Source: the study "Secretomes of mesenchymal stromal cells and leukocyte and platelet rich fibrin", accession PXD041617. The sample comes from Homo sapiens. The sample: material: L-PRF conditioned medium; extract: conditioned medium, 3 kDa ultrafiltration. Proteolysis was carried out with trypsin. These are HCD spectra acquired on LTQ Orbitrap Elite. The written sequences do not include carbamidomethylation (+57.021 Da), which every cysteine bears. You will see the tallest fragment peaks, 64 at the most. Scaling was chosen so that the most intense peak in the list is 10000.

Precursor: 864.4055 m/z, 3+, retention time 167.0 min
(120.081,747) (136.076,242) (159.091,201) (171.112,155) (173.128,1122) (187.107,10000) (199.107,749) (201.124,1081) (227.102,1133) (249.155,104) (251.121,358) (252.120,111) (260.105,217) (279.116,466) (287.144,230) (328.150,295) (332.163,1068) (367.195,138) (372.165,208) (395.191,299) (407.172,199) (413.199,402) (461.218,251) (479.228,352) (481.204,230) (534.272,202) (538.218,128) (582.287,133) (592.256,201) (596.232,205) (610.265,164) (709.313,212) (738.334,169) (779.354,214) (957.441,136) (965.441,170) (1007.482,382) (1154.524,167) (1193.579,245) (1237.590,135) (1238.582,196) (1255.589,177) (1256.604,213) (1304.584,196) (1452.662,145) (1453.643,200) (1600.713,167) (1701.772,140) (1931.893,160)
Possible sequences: {"SLMFMQWGQLLDHDLDFTPEPA": 0.90}
Mods: none; Molecular formula: C118H171N27O35S2; Theoretical neutral mass: 2590.1872 Da; Mass error: +2.9 ppm; Source protein: Myeloperoxidase (MPO, P05164); Protein's organism: Homo sapiens; Observed mass: 2590.195 Da; Peptide ends: one end was not made by the enzyme; Order not shown by the fragments: S1-L2, W7-T18, P19-E20, P21-A22
Annotated peaks: {"y2": 187.107, "y4": 413.199, "b2": 201.124, "b3": 332.163, "b4": 479.228, "b5": 610.265, "b6": 738.334, "y4-H2O": 395.191, "b4-H2O": 461.218, "b5-H2O": 592.256, "b16-NH3++": 957.441, "a2": 173.128, "internal TP-CO": 171.112, "internal TP": 199.107, "internal PE": 227.102, "internal MF-CO": 251.121, "internal MQ": 260.105, "internal MF": 279.116, "internal TPE": 328.150, "internal QWG": 372.165, "internal FMQ": 407.172, "internal LDHD": 481.204, "internal MFMQ": 538.218, "Imm-F": 120.081, "Imm-W": 159.091}